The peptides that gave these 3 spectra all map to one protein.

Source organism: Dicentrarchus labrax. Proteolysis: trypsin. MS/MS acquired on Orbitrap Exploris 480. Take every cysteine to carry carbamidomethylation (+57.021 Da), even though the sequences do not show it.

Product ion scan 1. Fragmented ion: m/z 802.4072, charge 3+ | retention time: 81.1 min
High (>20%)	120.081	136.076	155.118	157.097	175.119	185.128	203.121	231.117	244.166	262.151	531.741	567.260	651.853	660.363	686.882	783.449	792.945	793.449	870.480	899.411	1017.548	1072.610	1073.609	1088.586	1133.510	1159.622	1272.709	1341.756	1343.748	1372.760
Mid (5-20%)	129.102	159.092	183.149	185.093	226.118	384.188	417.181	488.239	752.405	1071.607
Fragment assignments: 175.12 [y(1)], 783.45 [y(7)], 870.48 [y(8)], 1017.55 [y(9)], 1088.59 [y(10)], 1159.62 [y(11)], 1272.71 [y(12)], 1343.75 [y(13)], 185.09 [b(2)], 384.19 [b(4)], 899.41 [b(9)], 1133.51 [b(11)], 157.10 [a(2)], 185.13 [AL internal], 226.12 [PQ internal], 120.08 [immonium F], 136.08 [immonium Y]
First choice: SPQAGSEELYALAAFSGTHTIVR (prob. 99%)

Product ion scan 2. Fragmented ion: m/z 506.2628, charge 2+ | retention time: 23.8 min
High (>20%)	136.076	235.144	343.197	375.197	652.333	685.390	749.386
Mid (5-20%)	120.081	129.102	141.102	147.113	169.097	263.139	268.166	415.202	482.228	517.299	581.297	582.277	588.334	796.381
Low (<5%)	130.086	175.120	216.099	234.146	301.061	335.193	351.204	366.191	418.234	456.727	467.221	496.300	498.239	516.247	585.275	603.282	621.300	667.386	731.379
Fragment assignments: 147.11 [y(1)], 234.15 [y(2)], 335.19 [y(3)], 652.33 [y(6)], 749.39 [y(7)], 375.20 [y(7)^2+], 456.73 [y(8)^2+], 263.14 [b(2)], 129.10 [y(1)-18], 130.09 [y(1)-17], 731.38 [y(7)-18], 366.19 [y(7)-18^2+], 235.14 [a(2)], 415.20 [PSVM internal], 516.25 [PSVMT internal], 603.28 [PSVMTS internal], 136.08 [immonium Y]
First choice: VYPSVMTSK (prob. 99%)

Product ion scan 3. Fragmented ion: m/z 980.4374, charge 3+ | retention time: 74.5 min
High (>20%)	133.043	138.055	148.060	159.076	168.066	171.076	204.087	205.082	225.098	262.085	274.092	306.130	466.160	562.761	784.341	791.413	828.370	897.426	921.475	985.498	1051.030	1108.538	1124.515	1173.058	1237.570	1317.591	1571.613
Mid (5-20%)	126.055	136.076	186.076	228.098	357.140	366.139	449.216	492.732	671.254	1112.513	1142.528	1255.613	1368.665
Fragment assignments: 148.06 [y(1)], 205.08 [y(2)], 306.13 [y(3)], 466.16 [y(4)], 1571.61 [y(13)], 225.10 [b(2)], 671.25 [b(7)], 784.34 [b(8)], 897.43 [b(9)], 449.22 [b(9)^2+], 492.73 [b(10)^2+], 1142.53 [b(12)], 1255.61 [b(13)], 791.41 [b(16)^2+], 921.48 [b(18)^2+], 985.50 [b(19)^2+], 1051.03 [b(20)^2+], 1108.54 [b(21)^2+], 1173.06 [b(22)^2+], 1237.57 [b(23)^2+], 1317.59 [b(24)^2+], 1124.52 [b(12)-18], 562.76 [b(12)-18^2+], 159.08 [SA internal], 262.09 [CT internal], 133.04 [immonium C(cam)], 136.08 [immonium Y]
First choice: HSNMSGGLISASLLGRPYQMDEECTGE (prob. 99%)

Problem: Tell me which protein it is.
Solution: Biotinidase (A0A8C4ELY3).

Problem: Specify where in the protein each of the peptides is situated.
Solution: SPQAGSEELYALAAFSGTHTIVR (416-438), VYPSVMTSK (482-490), HSNMSGGLISASLLGRPYQMDEECTGE (511-537).

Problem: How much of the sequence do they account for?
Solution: Coverage: 59 of 537 residues, 11%.